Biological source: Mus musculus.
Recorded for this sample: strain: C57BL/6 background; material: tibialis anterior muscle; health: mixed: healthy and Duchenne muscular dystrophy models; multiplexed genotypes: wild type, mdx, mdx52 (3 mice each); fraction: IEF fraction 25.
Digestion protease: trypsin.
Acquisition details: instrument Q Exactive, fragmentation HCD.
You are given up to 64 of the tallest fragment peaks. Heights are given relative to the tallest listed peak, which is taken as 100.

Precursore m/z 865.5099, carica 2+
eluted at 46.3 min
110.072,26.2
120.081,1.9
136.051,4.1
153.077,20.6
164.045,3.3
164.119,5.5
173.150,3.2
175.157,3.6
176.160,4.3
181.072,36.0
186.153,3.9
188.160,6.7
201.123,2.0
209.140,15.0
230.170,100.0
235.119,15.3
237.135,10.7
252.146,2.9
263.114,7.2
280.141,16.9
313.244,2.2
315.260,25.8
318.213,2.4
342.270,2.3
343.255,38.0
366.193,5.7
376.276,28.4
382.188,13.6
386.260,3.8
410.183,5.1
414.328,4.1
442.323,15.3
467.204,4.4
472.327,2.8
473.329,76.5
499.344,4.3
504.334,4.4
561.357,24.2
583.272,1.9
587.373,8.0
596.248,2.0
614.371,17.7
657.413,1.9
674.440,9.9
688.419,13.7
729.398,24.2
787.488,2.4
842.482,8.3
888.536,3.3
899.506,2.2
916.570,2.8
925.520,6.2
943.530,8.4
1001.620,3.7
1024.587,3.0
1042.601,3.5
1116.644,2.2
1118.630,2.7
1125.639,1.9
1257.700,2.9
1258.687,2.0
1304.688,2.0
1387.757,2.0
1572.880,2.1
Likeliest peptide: [TMT6plex]-IVGDDLTVTNPK[TMT6plex] [0.99]
Mods: a TMT 6/10/11-plex tag on the N-terminus and a TMT 6/10/11-plex tag on K12; Precursor error: +1.4 ppm; Explained intensity: 59%; Backbone bonds with an ion: 11 of 11; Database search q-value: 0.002; Peptide ends: one end was not made by the enzyme; Stretches of unproven order: none
Identified fragments:
110.072,26.2 [?]
120.081,1.9 [?]
136.051,4.1 [?]
153.077,20.6 [?]
164.045,3.3 [?]
164.119,5.5 [?]
173.150,3.2 [?]
175.157,3.6 [?]
176.160,4.3 [?]
181.072,36.0 [?]
186.153,3.9 [?]
188.160,6.7 [?]
201.123,2.0 [internal TV]
209.140,15.0 [?]
230.170,100.0 [cleaved tag]
235.119,15.3 [?]
237.135,10.7 [?]
252.146,2.9 [?]
263.114,7.2 [?]
280.141,16.9 [?]
313.244,2.2 [?]
315.260,25.8 [a1]
318.213,2.4 [?]
342.270,2.3 [?]
343.255,38.0 [b1]
366.193,5.7 [?]
376.276,28.4 [y1]
382.188,13.6 [?]
386.260,3.8 [?]
410.183,5.1 [?]
414.328,4.1 [a2]
442.323,15.3 [b2]
467.204,4.4 [?]
472.327,2.8 [?]
473.329,76.5 [y2]
499.344,4.3 [b3]
504.334,4.4 [?]
561.357,24.2 [?]
583.272,1.9 [?]
587.373,8.0 [y3]
596.248,2.0 [?]
614.371,17.7 [b4]
657.413,1.9 [?]
674.440,9.9 [?]
688.419,13.7 [y4]
729.398,24.2 [b5]
787.488,2.4 [y5]
842.482,8.3 [b6]
888.536,3.3 [y6]
899.506,2.2 [?]
916.570,2.8 [?]
925.520,6.2 [b7-H2O]
943.530,8.4 [b7]
1001.620,3.7 [y7]
1024.587,3.0 [b8-H2O]
1042.601,3.5 [b8]
1116.644,2.2 [y8]
1118.630,2.7 [?]
1125.639,1.9 [b9-H2O]
1257.700,2.9 [b10]
1258.687,2.0 [?]
1304.688,2.0 [?]
1387.757,2.0 [y11]
1572.880,2.1 [?]